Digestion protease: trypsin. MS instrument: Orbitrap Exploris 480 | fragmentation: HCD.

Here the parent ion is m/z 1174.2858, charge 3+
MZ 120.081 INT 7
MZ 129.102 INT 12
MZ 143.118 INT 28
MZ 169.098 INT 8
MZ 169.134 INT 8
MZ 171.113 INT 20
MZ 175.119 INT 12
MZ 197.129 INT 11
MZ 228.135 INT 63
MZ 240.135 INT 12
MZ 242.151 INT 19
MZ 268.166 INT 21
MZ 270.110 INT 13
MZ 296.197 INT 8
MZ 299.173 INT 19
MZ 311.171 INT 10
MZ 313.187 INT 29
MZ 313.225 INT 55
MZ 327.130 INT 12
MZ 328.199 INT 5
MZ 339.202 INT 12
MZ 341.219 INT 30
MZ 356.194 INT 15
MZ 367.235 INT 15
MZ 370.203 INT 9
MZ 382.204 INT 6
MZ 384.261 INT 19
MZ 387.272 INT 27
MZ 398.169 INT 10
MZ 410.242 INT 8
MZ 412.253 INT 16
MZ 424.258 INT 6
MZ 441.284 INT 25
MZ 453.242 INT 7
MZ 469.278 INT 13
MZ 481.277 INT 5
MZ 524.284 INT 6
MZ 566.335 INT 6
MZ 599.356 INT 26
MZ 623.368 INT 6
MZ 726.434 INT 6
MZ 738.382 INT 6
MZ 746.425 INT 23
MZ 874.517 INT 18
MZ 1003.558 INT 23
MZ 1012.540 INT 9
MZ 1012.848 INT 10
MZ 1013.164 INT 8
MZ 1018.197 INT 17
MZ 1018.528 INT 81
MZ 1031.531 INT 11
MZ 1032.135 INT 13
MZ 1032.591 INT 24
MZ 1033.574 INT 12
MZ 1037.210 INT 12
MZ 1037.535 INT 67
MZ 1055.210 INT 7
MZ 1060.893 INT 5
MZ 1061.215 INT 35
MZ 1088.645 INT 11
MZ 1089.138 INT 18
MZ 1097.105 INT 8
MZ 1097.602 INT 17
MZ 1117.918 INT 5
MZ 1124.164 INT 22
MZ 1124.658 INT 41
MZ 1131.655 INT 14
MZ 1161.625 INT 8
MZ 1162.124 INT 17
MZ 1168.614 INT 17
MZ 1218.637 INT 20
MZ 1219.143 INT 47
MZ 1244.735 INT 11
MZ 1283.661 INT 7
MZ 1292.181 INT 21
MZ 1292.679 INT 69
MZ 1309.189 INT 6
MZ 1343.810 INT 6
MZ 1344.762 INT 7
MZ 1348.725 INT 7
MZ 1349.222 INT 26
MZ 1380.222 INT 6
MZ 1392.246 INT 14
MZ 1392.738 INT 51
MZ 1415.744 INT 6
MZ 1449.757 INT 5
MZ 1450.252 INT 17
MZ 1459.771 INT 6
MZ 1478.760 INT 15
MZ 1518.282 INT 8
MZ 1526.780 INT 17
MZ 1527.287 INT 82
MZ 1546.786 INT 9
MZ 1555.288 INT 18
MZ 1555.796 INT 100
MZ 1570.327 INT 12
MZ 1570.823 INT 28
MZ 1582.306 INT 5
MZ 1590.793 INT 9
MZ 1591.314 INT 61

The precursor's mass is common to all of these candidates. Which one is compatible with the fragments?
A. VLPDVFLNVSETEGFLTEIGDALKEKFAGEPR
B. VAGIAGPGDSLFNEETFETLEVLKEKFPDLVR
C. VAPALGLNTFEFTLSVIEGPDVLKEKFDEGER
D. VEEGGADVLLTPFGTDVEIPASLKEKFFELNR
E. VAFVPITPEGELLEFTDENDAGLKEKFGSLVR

Which one? B, VAGIAGPGDSLFNEETFETLEVLKEKFPDLVR. Counting the matched b and y ions gives 1 for A, 27 for B, 4 for C, 3 for D and 3 for E.

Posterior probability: 0.99
Peak identities: 120.08 = imm F, 143.12 = a2+, 171.11 = b2+, 175.12 = y1+, 228.14 = b3+, 242.15 = int AGI, 270.11 = int PGD, 299.17 = int GIAG, 313.19 = int AGIA, 313.23 = a4+, 327.13 = int GPGD, 339.20 = int IAGP, 341.22 = b4+, 384.26 = a5+, 387.27 = y3+, 412.25 = b5+, 441.28 = a6+, 469.28 = b6+, 566.34 = b7+, 599.36 = y5+, 738.38 = b9+, 746.43 = y6+, 874.52 = y7+, 1003.56 = y8+, 1032.59 = y17++, 1097.11 = y18++, 1097.60 = y18++ isotope, 1131.66 = y9+, 1161.63 = y19++, 1162.12 = y19++ isotope, 1168.61 = parent-NH3+++, 1218.64 = y20++, 1219.14 = y20++ isotope, 1244.74 = y10+, 1283.66 = y21-NH3++, 1292.18 = y21++, 1343.81 = y11+, 1348.73 = y22++, 1392.25 = y23++, 1449.76 = y24++, 1450.25 = y24++ isotope, 1518.28 = y26-NH3++, 1526.78 = y26++, 1546.79 = y27-NH3++, 1555.29 = y27++, 1582.31 = y28-NH3++, 1590.79 = y28++